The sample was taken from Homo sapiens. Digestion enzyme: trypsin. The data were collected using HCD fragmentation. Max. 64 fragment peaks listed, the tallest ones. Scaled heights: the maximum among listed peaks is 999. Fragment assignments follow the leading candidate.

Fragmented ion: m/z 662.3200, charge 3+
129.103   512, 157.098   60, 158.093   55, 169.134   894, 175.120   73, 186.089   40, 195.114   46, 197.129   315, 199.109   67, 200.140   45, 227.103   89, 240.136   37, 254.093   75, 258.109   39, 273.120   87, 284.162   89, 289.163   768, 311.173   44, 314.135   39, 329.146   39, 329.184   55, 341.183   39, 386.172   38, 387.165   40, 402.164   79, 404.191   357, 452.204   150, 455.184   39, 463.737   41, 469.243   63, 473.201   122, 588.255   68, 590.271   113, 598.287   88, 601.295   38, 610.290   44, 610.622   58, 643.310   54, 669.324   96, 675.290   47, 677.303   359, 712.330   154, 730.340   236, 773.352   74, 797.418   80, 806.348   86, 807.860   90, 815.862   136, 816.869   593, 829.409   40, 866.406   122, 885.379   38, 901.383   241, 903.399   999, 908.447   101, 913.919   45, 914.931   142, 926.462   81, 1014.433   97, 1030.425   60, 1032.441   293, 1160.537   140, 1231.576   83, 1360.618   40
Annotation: 175.120 y1 | 289.163 y3 | 404.191 y4 | 590.271 y5 | 677.303 y6 | 806.348 y7 | 903.399 y8 | 452.204 y8++ | 1032.441 y9 | 1160.537 y10 | 1231.576 y11 | 1360.618 y12 | 773.352 y14++ | 816.869 y15++ | 866.406 y16++ | 914.931 y17++ | 610.290 y17+++ | 643.310 y18+++ | 157.098 b2 | 158.093 y1-NH3 | 387.165 y4-NH3 | 1014.433 y9-H2O | 807.860 y15-H2O++ | 129.103 a2 | 169.134 int VP-CO | 186.089 int GQ | 197.129 int VP | 199.109 int EP-CO | 200.140 int AK | 227.103 int EP | 258.109 int QE | 273.120 int SGQ | 284.162 int PVS | 311.173 int EAK-H2O | 314.135 int PES | 329.146 int QEA | 329.184 int EAK | 341.183 int PVSG | 402.164 int SGQE | 469.243 int PVSGQ | 598.287 int PVSGQE | 610.622 y17+++ isotope
Top hit: GVPVSGQEAKEPESWDGGR
Conf.: almost certain
Runners-up: -
Molecular formula: C84H129N25O31
Calculated monoisotopic mass: 1983.9286 Da
Intensity explained: 80%
Precursor neutral mass: 1983.938 Da
Order taken from the database: G6-Q7